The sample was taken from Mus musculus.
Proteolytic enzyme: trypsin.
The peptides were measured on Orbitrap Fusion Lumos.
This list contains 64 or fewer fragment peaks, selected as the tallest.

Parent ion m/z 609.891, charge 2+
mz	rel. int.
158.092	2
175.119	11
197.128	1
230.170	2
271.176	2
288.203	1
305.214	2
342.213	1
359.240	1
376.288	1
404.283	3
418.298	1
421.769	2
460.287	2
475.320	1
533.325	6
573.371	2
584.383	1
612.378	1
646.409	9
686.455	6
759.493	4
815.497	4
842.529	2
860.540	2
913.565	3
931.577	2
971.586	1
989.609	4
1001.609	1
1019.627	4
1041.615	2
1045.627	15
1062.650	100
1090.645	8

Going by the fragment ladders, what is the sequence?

With m/z 609.891 and charge 2+, the precursor has a neutral mass of 1217.767 Da.

From the C-terminus, the y series, with water plus one proton (19.018) as its origin:
y1 175.119: +156.101 = R
y2 288.203: +113.084 = L/I
y3 359.240: +71.037 = A
y4 460.287: +101.047 = T
y5 573.371: +113.084 = L/I
y6 686.455: +113.084 = L/I
y7 815.497: +129.042 = E
Last y ion to MH+: 403.28 = V with the terminal +304.21

The b ladder begins at 1.007 (a proton) and is read from the N-terminus:
b1 404.283: +403.276 = V with the terminal +304.21
b2 533.325: +129.042 = E
b3 646.409: +113.084 = L/I
b4 759.493: +113.084 = L/I
b5 860.540: +101.047 = T
b6 931.577: +71.037 = A
Last b -> MH+ - H2O (whole peptide): 269.19 = a gap that may be L/I + R (this step gives no order)

Calculated mass 1217.767 Da; matched peptide [TMTpro]-VEILTALR. The steps do not tell L from I, so the letters chosen there are not shown by the ladders.

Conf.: confident
Fragment annotation: 158.09 = y1-NH3, 175.12 = y1, 271.18 = y2-NH3, 288.20 = y2, 305.21 = tag ion, 342.21 = y3-NH3, 359.24 = y3, 376.29 = a1, 404.28 = b1, 460.29 = y4, 533.33 = b2, 573.37 = y5, 646.41 = b3, 686.46 = y6, 759.49 = b4, 815.50 = y7, 842.53 = b5-H2O, 860.54 = b5, 913.57 = b6-H2O, 931.58 = b6